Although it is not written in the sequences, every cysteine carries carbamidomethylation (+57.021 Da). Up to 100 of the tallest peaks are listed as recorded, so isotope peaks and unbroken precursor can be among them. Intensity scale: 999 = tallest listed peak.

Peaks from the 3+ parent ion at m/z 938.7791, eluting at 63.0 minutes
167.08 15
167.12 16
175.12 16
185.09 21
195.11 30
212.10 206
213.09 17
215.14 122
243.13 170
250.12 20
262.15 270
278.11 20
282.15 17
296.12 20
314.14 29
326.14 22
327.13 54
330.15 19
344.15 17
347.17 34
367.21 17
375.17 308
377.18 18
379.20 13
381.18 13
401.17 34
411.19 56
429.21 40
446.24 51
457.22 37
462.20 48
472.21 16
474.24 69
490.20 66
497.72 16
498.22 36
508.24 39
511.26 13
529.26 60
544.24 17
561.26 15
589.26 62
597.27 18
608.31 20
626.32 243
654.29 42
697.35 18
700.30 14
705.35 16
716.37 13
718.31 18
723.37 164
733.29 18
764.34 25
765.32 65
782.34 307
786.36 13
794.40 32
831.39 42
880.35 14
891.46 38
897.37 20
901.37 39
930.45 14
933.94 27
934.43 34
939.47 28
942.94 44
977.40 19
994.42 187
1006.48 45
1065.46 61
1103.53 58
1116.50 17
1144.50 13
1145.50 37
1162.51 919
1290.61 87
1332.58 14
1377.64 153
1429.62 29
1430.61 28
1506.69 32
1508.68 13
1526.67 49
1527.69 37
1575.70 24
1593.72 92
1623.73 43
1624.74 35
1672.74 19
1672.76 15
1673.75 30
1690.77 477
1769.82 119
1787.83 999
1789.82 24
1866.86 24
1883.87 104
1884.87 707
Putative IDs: {"IEVDPNYVPPPSESKPAPDQGYGDSR": "very strong, 99%"}
Modifications: none | Theoretical neutral mass: 2813.3144 Da | Precursor error: +0.4 ppm | Share of listed intensity explained: 84% | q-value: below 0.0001
Peak labels: 175.12 y1; 262.15 y2; 377.18 y3; 597.27 y5; 654.29 y6; 782.34 y7; 897.37 y8; 994.42 y9; 497.72 y9 2+; 1065.46 y10; 1162.51 y11; 1290.61 y12; 1377.64 y13; 1506.69 y14; 1593.72 y15; 1690.77 y16; 1787.83 y17; 1884.87 y18; 942.94 y18 2+; 243.13 b2; 457.22 b4; 831.39 b7; 930.45 b8; 764.34 y7-H2O; 765.32 y7-NH3; 880.35 y8-NH3; 977.40 y9-NH3; 1144.50 y11-H2O; 1145.50 y11-NH3; 1575.70 y15-H2O; 1672.76 y16-H2O; 1673.75 y16-NH3; 1769.82 y17-H2O; 1866.86 y18-H2O; 933.94 y18-H2O 2+; 934.43 y18-NH3 2+; 215.14 a2; 167.08 internal PS-H2O; 167.12 internal PP-CO; 185.09 internal PS; 195.11 internal PP; 212.10 internal PN; 213.09 internal DP; 250.12 internal NY-CO; 278.11 internal NY; 282.15 internal PPS; 296.12 internal PSE-H2O; 314.14 internal PSE; 326.14 internal EVD-H2O; 327.13 internal DPN; 344.15 internal EVD; 375.17 internal PNY; 379.20 internal PPPS; 381.18 internal PAPD; 401.17 internal PSES; 411.19 internal PPSE; 474.24 internal PNYV; 490.20 internal DPNY; 498.22 internal PPSES; 508.24 internal PPPSE; 529.26 internal PSESK; 626.32 internal PPSESK

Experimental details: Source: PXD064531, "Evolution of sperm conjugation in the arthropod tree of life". Peptides were generated by digestion with trypsin. Run on Orbitrap Fusion Lumos.